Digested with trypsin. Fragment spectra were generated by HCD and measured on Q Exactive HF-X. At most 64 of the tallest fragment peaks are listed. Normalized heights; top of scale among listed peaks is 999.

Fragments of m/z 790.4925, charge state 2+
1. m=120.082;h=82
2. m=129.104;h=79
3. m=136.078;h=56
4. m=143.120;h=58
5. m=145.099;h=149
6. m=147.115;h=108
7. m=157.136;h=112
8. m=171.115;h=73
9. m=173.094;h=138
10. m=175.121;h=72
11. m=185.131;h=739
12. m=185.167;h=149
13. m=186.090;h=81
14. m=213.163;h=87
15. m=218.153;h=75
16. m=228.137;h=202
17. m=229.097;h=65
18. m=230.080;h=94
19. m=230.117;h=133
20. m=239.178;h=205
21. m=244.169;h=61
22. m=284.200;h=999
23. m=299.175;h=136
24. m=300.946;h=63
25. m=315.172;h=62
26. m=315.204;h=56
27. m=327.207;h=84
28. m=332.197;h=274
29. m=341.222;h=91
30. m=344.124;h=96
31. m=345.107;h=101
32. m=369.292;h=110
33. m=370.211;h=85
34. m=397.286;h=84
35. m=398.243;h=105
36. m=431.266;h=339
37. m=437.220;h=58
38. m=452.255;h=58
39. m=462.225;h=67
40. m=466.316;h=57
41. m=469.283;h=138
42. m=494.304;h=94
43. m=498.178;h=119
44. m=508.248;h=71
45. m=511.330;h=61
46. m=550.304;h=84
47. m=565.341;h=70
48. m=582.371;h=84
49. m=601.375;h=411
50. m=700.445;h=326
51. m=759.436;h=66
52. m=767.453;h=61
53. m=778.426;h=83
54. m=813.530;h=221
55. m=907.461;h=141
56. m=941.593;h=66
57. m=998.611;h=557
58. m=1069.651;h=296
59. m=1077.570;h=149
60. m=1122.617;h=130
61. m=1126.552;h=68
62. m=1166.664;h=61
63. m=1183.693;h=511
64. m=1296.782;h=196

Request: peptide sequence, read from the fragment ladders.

Precursor m/z = 790.4925, charge = 2+, neutral mass = 1578.970 Da.

y series read C-terminus first; origin at water plus a proton (19.018):
y1 147.115: +128.097 = K
y2 218.153: +71.038 = A
y3 332.197: +114.044 = N
y4 431.266: +99.069 = V
y6 601.375: +170.109 = a mass that would fit A + V, or G + L/I
y7 700.445: +99.070 = V
y8 813.530: +113.085 = L/I
y9 941.593: +128.063 = Q
y10 998.611: +57.018 = G
y11 1069.651: +71.040 = A
y12 1183.693: +114.042 = N
y13 1296.782: +113.089 = L/I
What remains between the final y ion and the whole peptide (MH+)? 283.20 = unidentified residues

Beginning at a proton (1.007), read the b ions from the N-terminus:
b2 185.131: +184.124 = a mass that would fit A + L/I
b3 284.200: +99.069 = V
b4 397.286: +113.086 = L/I
b5 511.330: +114.044 = N
b6 582.371: +71.041 = A
b8 767.453: +185.082 = a mass that would fit A + N, or G + Q

From these steps alone: [184.124]VLNAGQLV[170.109]VNAK. Leu and Ile weigh the same, so both are written L.

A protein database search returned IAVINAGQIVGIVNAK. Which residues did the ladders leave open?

Gap 184.124 -> IA (184.121)
Gap 170.109 -> GI (170.106)
Calculated mass 1578.946 Da; observed 1578.970 Da.

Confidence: 0.99
Assigned peaks:
147.12  y(1)
218.15  y(2)
332.20  y(3)
431.27  y(4)
601.38  y(6)
700.45  y(7)
813.53  y(8)
941.59  y(9)
998.61  y(10)
1069.65  y(11)
1183.69  y(12)
1296.78  y(13)
185.13  b(2)
284.20  b(3)
397.29  b(4)
511.33  b(5)
582.37  b(6)
767.45  b(8)
129.10  y(1)-H2O
315.17  y(3)-NH3
1166.66  y(12)-NH3
494.30  b(5)-NH3
565.34  b(6)-NH3
157.14  a(2)
369.29  a(4)
143.12  int(AV-CO)
171.12  int(AV)
185.17  int(VI-CO)
186.09  int(NA)
213.16  int(VI)
228.14  int(IN)
299.18  int(INA)
327.21  int(VIN)
341.22  int(QIV)
370.21  int(AGQI)
398.24  int(AVIN)